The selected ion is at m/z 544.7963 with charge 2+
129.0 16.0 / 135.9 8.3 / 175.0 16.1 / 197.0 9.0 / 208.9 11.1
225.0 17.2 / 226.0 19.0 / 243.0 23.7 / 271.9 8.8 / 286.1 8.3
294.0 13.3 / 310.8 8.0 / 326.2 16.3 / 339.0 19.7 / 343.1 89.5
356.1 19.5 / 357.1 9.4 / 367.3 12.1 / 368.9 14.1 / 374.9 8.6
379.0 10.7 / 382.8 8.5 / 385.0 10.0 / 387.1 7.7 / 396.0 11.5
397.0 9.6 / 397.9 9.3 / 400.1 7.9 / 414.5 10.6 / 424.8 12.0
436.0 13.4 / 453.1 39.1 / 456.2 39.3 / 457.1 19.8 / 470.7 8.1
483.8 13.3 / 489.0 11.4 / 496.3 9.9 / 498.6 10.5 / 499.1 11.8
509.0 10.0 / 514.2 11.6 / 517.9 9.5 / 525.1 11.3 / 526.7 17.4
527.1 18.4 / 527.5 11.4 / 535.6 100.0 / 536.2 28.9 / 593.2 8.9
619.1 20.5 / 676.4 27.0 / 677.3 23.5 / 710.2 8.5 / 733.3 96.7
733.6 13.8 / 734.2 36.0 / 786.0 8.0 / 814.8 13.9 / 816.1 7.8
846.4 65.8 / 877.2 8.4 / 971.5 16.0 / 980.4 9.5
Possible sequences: {"QNLGGYLPAR": "secure"}
Mods: none
Theoretical neutral mass: 1087.5774 Da
Error: +0.6 ppm
Share of listed intensity explained: 50%
Cleavages seen: 7 of 9
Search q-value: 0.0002
Organism: Cupriavidus necator
Order taken from the database: Q1-N2, P8-A9
Fragment ions:
129.0 16.0 = ? / 135.9 8.3 = Y immonium / 175.0 16.1 = y1 / 197.0 9.0 = ? / 208.9 11.1 = ?
225.0 17.2 = b2-H2O / 226.0 19.0 = b2-NH3 / 243.0 23.7 = b2 / 271.9 8.8 = ? / 286.1 8.3 = ?
294.0 13.3 = ? / 310.8 8.0 = ? / 326.2 16.3 = ? / 339.0 19.7 = ? / 343.1 89.5 = y3
356.1 19.5 = b3 / 357.1 9.4 = ? / 367.3 12.1 = y7++ / 368.9 14.1 = ? / 374.9 8.6 = ?
379.0 10.7 = ? / 382.8 8.5 = ? / 385.0 10.0 = ? / 387.1 7.7 = ? / 396.0 11.5 = b4-NH3
397.0 9.6 = ? / 397.9 9.3 = ? / 400.1 7.9 = ? / 414.5 10.6 = ? / 424.8 12.0 = ?
436.0 13.4 = ? / 453.1 39.1 = b5-NH3 / 456.2 39.3 = y4 / 457.1 19.8 = ? / 470.7 8.1 = ?
483.8 13.3 = ? / 489.0 11.4 = ? / 496.3 9.9 = ? / 498.6 10.5 = ? / 499.1 11.8 = ?
509.0 10.0 = ? / 514.2 11.6 = ? / 517.9 9.5 = ? / 525.1 11.3 = ? / 526.7 17.4 = ?
527.1 18.4 = ? / 527.5 11.4 = ? / 535.6 100.0 = parent-H2O++ / 536.2 28.9 = ? / 593.2 8.9 = ?
619.1 20.5 = y5 / 676.4 27.0 = y6 / 677.3 23.5 = ? / 710.2 8.5 = ? / 733.3 96.7 = y7
733.6 13.8 = ? / 734.2 36.0 = ? / 786.0 8.0 = ? / 814.8 13.9 = ? / 816.1 7.8 = ?
846.4 65.8 = y8 / 877.2 8.4 = ? / 971.5 16.0 = ? / 980.4 9.5 = ?

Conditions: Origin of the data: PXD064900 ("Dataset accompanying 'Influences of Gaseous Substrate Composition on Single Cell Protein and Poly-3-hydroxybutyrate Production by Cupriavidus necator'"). Origin (species): Cupriavidus necator H16. The sample: strain: H16 (ATCC 17699); material: cell pellet; medium: defined minimal medium DSM 55 modified. Digestion protease: trypsin. The measurements were made on Orbitrap Fusion Lumos. Expect fragment mass errors of up to 0.5 m/z.